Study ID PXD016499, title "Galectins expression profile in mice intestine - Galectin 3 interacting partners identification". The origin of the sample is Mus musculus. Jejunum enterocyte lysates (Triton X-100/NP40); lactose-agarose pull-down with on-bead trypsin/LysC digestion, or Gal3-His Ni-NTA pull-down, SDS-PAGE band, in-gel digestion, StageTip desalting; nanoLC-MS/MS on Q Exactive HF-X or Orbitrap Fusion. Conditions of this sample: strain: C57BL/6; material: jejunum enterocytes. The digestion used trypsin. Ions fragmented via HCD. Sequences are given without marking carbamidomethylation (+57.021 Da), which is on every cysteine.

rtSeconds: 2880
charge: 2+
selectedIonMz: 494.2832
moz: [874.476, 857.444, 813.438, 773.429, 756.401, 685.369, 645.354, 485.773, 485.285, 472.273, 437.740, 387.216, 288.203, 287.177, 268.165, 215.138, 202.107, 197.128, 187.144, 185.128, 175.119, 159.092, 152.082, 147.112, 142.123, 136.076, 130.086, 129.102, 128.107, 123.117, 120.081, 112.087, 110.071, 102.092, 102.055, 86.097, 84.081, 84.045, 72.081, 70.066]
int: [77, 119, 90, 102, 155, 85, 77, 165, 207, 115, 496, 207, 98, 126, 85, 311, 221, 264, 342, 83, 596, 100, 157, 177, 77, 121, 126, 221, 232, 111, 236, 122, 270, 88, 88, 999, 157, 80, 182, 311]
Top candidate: TIAEERLR (65%); else ITAEERLR (35%)
Peak assignments for the first candidate: 84.045 E-H2O immonium; 86.097 L/I immonium; 102.055 E immonium; 112.087 R-NH3 immonium; 175.119 y1; 185.128 int(IA); 187.144 a2; 197.128 b2-H2O; 215.138 b2; 268.165 b3-H2O; 287.177 y4²⁺; 288.203 y2; 387.216 y6²⁺; 485.773 parent-NH3²⁺; 756.401 y6-NH3; 773.429 y6; 813.438 b7